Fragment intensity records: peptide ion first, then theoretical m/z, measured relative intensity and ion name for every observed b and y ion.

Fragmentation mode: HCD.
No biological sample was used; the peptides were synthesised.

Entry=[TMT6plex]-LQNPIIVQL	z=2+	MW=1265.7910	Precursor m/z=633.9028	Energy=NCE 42
peak,m/z (Th),Abundance,Ion
1,132.102,40,y1
2,260.160,30,y2
3,343.254,100,b1
4,471.313,210,b2
5,472.313,50,y4
6,585.356,999,b3
7,682.409,120,b4
8,795.493,260,b5
9,796.493,120,y7
10,908.577,80,b6
$$$$

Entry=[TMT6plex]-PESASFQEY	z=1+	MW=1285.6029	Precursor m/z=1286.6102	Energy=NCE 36
peak,m/z (Th),Abundance,Ion
1,182.081,30,y1
2,327.223,30,b1
3,456.266,909,b2
4,543.298,999,b3
5,614.335,779,b4
6,701.367,919,b5
7,848.435,320,b6
8,976.494,370,b7
9,1105.536,160,b8
$$$$

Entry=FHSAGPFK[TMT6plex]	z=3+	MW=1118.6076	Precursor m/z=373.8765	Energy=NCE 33
peak,m/z (Th),Abundance,Ion
1,285.135,230,b2
2,299.143,30,b6++
3,310.702,50,y3++
4,372.167,50,b3
5,376.276,999,y1
6,500.225,559,b5
7,523.344,519,y2
8,597.278,10,b6
$$$$

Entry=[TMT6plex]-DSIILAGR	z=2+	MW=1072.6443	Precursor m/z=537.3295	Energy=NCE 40
peak,m/z (Th),Abundance,Ion
1,175.119,509,y1
2,232.140,100,y2
3,303.178,110,y3
4,345.197,320,b1
5,416.262,130,y4
6,432.229,410,b2
7,529.346,140,y5
8,545.313,989,b3
9,642.430,90,y6
10,658.397,999,b4
11,729.462,729,y7
12,771.481,380,b5
13,842.518,120,b6
$$$$

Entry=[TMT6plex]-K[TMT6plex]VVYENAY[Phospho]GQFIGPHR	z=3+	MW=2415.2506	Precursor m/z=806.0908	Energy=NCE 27
peak,m/z (Th),Abundance,Ion
1,175.119,639,y1
2,294.218,80,b1++
3,343.752,350,b2++
4,393.286,729,b3++
5,409.231,280,y3
6,466.252,999,y4
7,474.818,460,b4++
8,539.339,969,b5++
9,577.761,150,y9++
10,579.336,260,y5
11,596.361,839,b6++
12,631.879,749,b7++
13,670.301,250,y11++
14,726.405,220,y6
15,753.394,949,b8++
16,781.905,150,b9++
17,785.565,150,b3
18,845.934,539,b10++
19,911.485,370,y8
20,919.468,599,b11++
21,976.010,659,b12++
22,1004.521,160,b13++
23,1077.671,130,b5
24,1121.577,490,b15++
25,1225.551,140,y10
26,1339.594,130,y11
$$$$

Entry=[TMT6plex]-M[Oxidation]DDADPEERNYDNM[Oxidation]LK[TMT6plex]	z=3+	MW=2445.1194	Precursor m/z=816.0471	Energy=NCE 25
peak,m/z (Th),Abundance,Ion
1,714.361,125,y9++
2,793.324,500,b5
3,827.409,999,y11++
4,848.852,125,b12++
$$$$

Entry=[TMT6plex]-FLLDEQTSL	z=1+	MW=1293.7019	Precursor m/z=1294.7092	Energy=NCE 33
peak,m/z (Th),Abundance,Ion
1,377.239,509,b1
2,490.323,619,b2
3,603.407,380,b3
4,718.434,999,b4
5,847.476,410,b5
6,975.535,350,b6
7,1076.583,160,b7
8,1163.615,80,b8
$$$$

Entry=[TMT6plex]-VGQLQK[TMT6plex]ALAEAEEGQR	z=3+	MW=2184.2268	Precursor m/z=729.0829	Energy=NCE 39
peak,m/z (Th),Abundance,Ion
1,175.119,999,y1
2,303.178,50,y2
3,329.239,619,b1
4,360.199,969,y3
5,386.260,230,b2
6,489.242,619,y4
7,514.319,579,b3
8,556.863,809,b6++
9,592.382,919,b7++
10,618.284,110,y5
11,627.403,260,b4
12,648.924,829,b8++
13,684.442,589,b9++
14,689.321,629,y6
15,715.894,170,y11++
16,748.964,869,b10++
17,755.461,270,b5
18,779.923,140,y12++
19,784.482,480,b11++
20,818.364,240,y7
21,836.465,240,y13++
22,849.004,629,b12++
23,889.401,519,y8
24,900.494,110,y14++
25,913.525,290,b13++
26,929.005,709,y15++
27,942.036,160,b14++
28,1002.485,280,y9
29,1006.065,310,b15++
30,1073.522,340,y10
31,1430.780,50,y11
$$$$

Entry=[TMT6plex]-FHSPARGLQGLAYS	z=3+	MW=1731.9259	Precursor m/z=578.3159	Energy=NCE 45
peak,m/z (Th),Abundance,Ion
1,106.050,240,y1
2,257.652,130,b2++
3,269.113,300,y2
4,301.168,110,b3++
5,340.150,20,y3
6,377.239,639,b1
7,385.213,70,b5++
8,463.264,180,b6++
9,482.764,20,y9++
10,491.775,120,b7++
11,514.298,360,b2
12,548.317,210,b8++
13,601.330,380,b3
14,612.346,589,b9++
15,640.857,999,b10++
16,697.399,200,b11++
17,698.382,100,b4
18,751.398,20,y7
19,769.419,90,b5
20,925.521,40,b6
21,1219.643,30,y12
22,1223.685,30,b9
23,1280.706,230,b10
$$$$

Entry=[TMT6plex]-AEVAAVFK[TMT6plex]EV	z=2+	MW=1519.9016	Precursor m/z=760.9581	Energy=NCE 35
peak,m/z (Th),Abundance,Ion
1,301.207,440,b1
2,430.250,999,b2
3,529.318,639,b3
4,600.355,659,b4
5,604.387,370,y3
6,637.897,619,b8++
7,671.393,819,b5
8,702.419,789,b9++
9,751.455,699,y4
10,770.461,769,b6
11,850.524,290,y5
12,917.529,240,b7
13,921.561,350,y6
14,992.598,470,y7
15,1091.666,250,y8
16,1220.709,210,y9
$$$$

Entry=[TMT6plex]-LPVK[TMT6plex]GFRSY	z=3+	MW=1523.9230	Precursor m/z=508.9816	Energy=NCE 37
peak,m/z (Th),Abundance,Ion
1,182.081,110,y1
2,269.113,70,y2
3,343.254,410,b1
4,425.214,20,y3
5,448.820,120,b4++
6,477.331,150,b5++
7,493.785,30,y6++
8,539.375,40,b3
9,550.865,110,b6++
10,591.845,999,y8++
11,629.304,60,y5
12,986.562,30,y6
13,1182.683,70,y8
$$$$

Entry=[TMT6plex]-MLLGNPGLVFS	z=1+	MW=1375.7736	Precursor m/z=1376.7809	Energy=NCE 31
peak,m/z (Th),Abundance,Ion
1,361.211,200,b1
2,474.295,360,b2
3,587.379,350,b3
4,619.345,150,y6
5,644.400,310,b4
6,758.443,999,b5
7,855.496,50,b6
8,912.517,310,b7
9,1025.602,480,b8
10,1124.670,360,b9
11,1271.738,130,b10
$$$$